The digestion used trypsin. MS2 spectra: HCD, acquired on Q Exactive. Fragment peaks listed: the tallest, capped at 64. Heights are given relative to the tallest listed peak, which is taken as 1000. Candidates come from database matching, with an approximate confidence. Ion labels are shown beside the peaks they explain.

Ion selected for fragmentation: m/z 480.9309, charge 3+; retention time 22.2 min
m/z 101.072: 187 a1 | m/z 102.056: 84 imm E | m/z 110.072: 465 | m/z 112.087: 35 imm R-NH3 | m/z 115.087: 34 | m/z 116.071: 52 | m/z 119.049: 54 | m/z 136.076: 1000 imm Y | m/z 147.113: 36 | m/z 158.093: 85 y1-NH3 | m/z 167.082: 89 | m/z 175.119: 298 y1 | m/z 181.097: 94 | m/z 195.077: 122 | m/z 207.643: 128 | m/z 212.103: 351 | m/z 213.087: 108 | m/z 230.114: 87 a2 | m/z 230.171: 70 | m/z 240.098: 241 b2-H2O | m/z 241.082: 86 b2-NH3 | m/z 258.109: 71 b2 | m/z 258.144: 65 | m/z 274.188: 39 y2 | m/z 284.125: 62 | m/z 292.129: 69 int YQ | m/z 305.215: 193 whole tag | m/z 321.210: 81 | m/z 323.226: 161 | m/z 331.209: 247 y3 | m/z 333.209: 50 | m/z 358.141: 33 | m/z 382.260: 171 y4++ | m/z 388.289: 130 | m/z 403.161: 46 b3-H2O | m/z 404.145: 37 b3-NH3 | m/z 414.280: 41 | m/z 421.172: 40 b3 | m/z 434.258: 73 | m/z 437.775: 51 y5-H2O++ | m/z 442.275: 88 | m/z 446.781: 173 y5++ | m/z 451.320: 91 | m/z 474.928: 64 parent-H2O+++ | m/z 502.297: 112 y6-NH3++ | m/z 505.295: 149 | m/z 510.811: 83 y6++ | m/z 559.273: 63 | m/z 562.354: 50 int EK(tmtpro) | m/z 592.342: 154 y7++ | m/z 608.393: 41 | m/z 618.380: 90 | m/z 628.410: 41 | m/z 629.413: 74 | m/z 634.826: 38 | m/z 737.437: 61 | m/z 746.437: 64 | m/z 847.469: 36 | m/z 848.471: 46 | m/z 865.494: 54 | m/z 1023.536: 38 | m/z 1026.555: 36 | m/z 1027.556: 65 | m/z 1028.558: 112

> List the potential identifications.
1. QEYQEK(tmtpro)GVR [almost certain, 99%]

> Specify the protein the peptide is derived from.
Actin-related protein 2 (ACTR2, P61160), residues 376 to 384.

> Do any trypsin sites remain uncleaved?
Yes; the enzyme missed 1, after K6.